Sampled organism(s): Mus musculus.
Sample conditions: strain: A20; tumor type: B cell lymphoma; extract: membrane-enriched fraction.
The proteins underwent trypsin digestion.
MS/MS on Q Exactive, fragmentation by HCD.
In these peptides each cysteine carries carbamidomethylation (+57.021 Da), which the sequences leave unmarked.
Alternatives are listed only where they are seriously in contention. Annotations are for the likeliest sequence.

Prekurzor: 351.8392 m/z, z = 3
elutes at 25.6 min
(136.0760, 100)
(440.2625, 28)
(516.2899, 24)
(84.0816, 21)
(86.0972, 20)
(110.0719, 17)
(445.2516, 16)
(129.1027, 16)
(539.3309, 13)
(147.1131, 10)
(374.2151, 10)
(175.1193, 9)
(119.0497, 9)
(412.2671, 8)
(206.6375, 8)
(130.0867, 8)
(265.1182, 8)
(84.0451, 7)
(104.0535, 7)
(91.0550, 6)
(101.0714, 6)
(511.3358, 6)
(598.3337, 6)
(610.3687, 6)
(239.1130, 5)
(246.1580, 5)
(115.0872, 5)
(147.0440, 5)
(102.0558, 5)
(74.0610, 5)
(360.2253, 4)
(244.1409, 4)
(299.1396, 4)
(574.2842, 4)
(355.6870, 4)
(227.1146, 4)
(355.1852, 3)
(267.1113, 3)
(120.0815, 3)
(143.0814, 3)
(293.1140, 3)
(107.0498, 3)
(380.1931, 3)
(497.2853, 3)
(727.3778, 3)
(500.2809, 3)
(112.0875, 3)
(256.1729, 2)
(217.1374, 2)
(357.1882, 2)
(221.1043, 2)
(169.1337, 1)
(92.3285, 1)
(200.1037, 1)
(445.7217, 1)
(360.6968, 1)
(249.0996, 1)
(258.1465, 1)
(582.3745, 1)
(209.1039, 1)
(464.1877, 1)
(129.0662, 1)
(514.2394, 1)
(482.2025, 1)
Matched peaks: 136.08 [immonium Y], 84.08 [immonium K-NH3], 110.07 [immonium H], 129.10 [y1-H2O+], 147.11 [y1+], 130.09 [y1-NH3+], 84.05 [immonium E-H2O], 598.33 [y5+], 102.06 [immonium E], 74.06 [y1++], 360.23 [y3+], 299.14 [a2+], 355.19 [y6-H2O++], 497.29 [y4+], 727.38 [y6+], 445.72 [y7++], 482.20 [int(ETHN)]
Best candidate: YYETHNVK
Chance of being right: 0.99
Not ruled out: -
Elemental formula: C48H68N12O15
Theoretical neutral mass: 1052.4927 Da
Intensity explained: 45%
Further peaks fit a co-eluting peptide: SRPVVAAQAR, 3+, precursor 352.21. Ions: 175.12 [y1+], 244.14 [b2+], 246.16 [y2+], 374.22 [y3+], 440.26 [b4+], 445.25 [y4+], 516.29 [y5+], 539.33 [b5+], 610.37 [b6+]